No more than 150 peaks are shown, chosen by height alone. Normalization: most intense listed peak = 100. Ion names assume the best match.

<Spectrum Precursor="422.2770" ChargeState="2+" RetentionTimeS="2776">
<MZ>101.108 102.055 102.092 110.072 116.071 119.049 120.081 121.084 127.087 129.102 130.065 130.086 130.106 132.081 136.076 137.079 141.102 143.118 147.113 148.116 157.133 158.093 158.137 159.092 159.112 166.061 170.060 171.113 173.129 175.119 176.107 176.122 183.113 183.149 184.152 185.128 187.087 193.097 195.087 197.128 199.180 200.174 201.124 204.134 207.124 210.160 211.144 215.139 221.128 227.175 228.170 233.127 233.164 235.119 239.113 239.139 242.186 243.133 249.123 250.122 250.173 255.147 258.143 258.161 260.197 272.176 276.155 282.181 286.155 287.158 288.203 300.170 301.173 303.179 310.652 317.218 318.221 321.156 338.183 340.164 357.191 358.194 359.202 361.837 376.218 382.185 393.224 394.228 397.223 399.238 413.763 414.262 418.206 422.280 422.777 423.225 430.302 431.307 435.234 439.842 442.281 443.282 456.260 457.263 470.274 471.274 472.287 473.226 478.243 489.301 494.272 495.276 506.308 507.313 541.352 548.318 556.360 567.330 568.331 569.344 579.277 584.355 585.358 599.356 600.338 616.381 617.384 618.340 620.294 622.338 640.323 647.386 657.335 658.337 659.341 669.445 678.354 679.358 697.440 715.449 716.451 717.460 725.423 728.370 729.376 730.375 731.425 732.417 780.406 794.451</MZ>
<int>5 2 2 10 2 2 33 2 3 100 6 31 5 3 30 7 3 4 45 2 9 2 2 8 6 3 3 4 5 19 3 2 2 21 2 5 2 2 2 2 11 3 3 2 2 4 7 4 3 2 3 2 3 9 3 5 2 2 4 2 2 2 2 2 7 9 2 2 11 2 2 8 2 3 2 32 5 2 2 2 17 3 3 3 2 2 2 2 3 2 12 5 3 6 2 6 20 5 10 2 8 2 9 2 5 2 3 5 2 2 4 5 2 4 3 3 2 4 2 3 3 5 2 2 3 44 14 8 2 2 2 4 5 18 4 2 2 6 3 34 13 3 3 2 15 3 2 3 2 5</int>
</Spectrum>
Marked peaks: 147.113 (y(1)) | 260.197 (y(2)) | 317.218 (y(3)) | 430.302 (y(4)) | 616.381 (y(5)) | 715.449 (y(6)) | 228.170 (b(2)) | 584.355 (b(5)) | 697.440 (b(6)) | 129.102 (y(1)-H2O) | 130.086 (y(1)-NH3) | 242.186 (y(2)-H2O) | 599.356 (y(5)-NH3) | 210.160 (b(2)-H2O) | 211.144 (b(2)-NH3) | 397.223 (b(3)-NH3) | 567.330 (b(5)-NH3) | 101.108 (a(1)) | 200.174 (a(2)) | 556.360 (a(5)) | 669.445 (a(6)) | 413.763 (precursor-NH3²⁺) | 357.191 (internal WIG) | 399.238 (internal VWI) | 456.260 (internal VWIG) | 470.274 (internal WIGI) | 159.092 (imm. W) | 130.106 (y(1)-H2O iso1) | 148.116 (y(1) iso1) | 318.221 (y(3) iso1) | 358.194 (internal WIG iso1) | 414.262 (precursor-NH3²⁺ iso1) | 431.307 (y(4) iso1) | 457.263 (internal VWIG iso1) | 471.274 (internal WIGI iso1) | 568.331 (b(5)-NH3 iso1) | 585.358 (b(5) iso1) | 617.384 (y(5) iso1) | 716.451 (y(6) iso1) | 717.460 (y(6) iso2)
Sequences that fit:
1. KVWIGIK [99%]
Molecular formula: C42H70N10O8 | Theoretical neutral mass: 842.5378 Da | Mass error: +1.9 ppm | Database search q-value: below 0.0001 | Protein: Vesicle-fusing ATPase (NSF, P46459) | Position in protein: 702-708 | Taxon: Homo sapiens | Measured neutral mass: 842.539 Da | Order taken from the database: none
Further peaks fit a co-eluting peptide: THPHFVIPYR [z=3] - 175.119 (y(1)) | 239.113 (b(2)) | 338.183 (y(2)) | 435.234 (y(3)) | 473.226 (b(4)) | 548.318 (y(4)) | 620.294 (b(5)) | 647.386 (y(5)) | 794.451 (y(6))

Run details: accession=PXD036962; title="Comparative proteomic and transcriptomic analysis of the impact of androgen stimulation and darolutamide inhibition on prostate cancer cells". Organism: Homo sapiens. Experimental condition: strain: VCaP; material: prostate cancer cell line. The digest was prepared with trypsin. Fragmentation was carried out by HCD, with Q Exactive Plus as the instrument.